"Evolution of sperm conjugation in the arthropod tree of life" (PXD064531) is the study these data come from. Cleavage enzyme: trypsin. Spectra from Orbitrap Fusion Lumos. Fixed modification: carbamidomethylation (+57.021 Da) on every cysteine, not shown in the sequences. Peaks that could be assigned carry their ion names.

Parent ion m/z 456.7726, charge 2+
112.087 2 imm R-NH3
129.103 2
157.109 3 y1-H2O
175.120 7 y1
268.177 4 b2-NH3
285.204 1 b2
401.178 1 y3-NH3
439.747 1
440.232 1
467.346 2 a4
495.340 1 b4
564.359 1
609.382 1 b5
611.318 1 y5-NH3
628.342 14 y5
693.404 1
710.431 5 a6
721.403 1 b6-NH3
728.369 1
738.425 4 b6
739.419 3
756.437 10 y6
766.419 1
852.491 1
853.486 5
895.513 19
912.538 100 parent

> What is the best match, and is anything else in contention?
RKPINER
Confidence: 99%
Other candidates: n/a

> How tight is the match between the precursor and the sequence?
Error +0.6 ppm vs. calculated m/z 456.7723.

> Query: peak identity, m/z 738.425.
m/z 738.425 corresponds to b6, i.e. the first 6 residues (RKPINE), charge 1+.

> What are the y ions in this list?
y1, y5 and y6.

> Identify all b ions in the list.
b2, b4, b5 and b6.